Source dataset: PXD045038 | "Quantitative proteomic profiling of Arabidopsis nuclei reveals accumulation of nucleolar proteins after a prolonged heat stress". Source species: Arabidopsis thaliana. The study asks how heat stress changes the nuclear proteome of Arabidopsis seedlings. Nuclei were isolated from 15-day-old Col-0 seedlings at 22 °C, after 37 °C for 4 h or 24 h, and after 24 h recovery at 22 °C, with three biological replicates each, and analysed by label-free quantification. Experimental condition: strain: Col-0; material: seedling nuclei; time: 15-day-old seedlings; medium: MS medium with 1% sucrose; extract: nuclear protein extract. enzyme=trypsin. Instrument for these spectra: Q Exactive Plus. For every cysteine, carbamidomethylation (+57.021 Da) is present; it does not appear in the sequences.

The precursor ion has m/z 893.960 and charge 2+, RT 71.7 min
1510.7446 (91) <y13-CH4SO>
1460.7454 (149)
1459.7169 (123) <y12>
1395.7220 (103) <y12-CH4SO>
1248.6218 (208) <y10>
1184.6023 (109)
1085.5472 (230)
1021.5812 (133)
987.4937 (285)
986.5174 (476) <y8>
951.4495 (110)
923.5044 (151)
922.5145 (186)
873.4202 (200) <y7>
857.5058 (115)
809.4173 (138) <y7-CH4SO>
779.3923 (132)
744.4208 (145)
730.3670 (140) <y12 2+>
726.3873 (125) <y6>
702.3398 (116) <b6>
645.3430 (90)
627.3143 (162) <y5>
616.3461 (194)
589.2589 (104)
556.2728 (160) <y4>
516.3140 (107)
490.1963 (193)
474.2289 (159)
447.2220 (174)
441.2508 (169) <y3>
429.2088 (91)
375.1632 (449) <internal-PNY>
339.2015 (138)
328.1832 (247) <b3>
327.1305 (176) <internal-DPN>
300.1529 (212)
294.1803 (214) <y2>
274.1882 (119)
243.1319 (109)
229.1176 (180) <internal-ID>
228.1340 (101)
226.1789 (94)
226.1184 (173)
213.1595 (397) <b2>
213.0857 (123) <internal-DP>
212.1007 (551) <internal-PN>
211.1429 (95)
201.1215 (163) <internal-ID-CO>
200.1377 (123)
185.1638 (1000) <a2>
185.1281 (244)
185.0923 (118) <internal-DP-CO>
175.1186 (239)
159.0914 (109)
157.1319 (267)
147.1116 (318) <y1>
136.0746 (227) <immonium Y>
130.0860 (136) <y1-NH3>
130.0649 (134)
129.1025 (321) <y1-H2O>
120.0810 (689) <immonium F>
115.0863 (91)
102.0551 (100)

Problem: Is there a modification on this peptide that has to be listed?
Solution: Yes, specifically oxidation on M9.

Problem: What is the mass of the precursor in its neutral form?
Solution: 1785.905 Da; that is (m/z − 1.00728) times 2.

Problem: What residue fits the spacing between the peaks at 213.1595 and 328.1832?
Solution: Measured gap 115.0237 versus residue mass 115.0269: a match to aspartate (D).

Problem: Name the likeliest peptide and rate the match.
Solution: VIDPNYVLM[Oxidation]VADFFK
Confidence: 99%

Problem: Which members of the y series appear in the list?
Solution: y1, y2, y3, y4, y5, y6, y7, y8, y10 and y12.

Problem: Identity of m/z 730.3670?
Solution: The ion observed at m/z 730.3670 is y12 2+. It represents the last 12 residues (PNYVLMVADFFK), charge 2+.

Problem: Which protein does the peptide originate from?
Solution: (thale cress) hypothetical protein (AT9943_LOCUS14189, A0A7G2EWN0), residues 32 to 46 (not unique: other genes encoding it, 2).